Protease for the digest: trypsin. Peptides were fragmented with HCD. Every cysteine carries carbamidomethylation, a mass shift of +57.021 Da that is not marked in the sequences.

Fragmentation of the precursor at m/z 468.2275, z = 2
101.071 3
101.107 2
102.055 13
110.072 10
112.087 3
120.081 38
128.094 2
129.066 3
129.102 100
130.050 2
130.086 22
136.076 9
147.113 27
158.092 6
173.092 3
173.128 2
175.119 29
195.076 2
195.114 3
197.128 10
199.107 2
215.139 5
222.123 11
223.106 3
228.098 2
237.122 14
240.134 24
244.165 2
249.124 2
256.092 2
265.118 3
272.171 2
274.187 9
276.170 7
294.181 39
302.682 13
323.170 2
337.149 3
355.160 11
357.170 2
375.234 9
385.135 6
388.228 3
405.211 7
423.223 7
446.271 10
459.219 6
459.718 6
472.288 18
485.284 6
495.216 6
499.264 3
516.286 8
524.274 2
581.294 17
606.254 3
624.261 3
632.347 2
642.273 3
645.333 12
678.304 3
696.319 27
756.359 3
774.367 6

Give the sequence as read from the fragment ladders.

The precursor ion at m/z 468.2275 carries charge 2+, so its neutral mass is 934.440 Da.

y-ion ladder, read starting at the C-terminus, from H2O plus a proton (19.018):
y1 147.113: +128.095 = K
y2 294.181: +147.068 = F
y3 423.223: +129.042 = E
y4 524.274: +101.051 = T
y5 581.294: +57.020 = G
y6 696.319: +115.025 = D
Mass difference, last y ion to MH+: 239.13 = a stretch that the mass alone does not identify

b-ion series, N-terminus onward, starting at 1.007 (a proton):
b? 240.134: +239.127 = a stretch that the mass alone does not identify
b? 355.160: +115.026 = D
b? 642.273: +287.113 = a gap that may be T + W (this step gives no order)
From the final b ion to the whole peptide (MH+ minus water): 275.16 = a gap that may be F + K (this step gives no order)

Combined: [239.127 Da]DGTEFK. These steps give only the mass of each gap.

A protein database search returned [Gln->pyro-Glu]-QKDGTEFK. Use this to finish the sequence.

Gap 239.127 -> [Gln->pyro-Glu]-QK (239.127)
Its calculated mass is 934.440 Da, and the precursor gives 934.440.

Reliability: high
Explained peaks:
ion	m/z
y1+	147.113
y2+	294.181
y3+	423.223
y4+	524.274
y5+	581.294
y6+	696.319
b2+	240.134
b3+	355.160
b6+	642.273
y1-H2O+	129.102
y1-NH3+	130.086
y2-H2O+	276.170
y3-H2O+	405.211
y6-H2O+	678.304
b2-H2O+	222.123
b2-NH3+	223.106
b3-H2O+	337.149
b5-H2O+	495.216
b6-H2O+	624.261
precursor-H2O++	459.219
precursor-NH3++	459.718
Imm-Q	101.071
Imm-K	101.107
Imm-E	102.055
Imm-F	120.081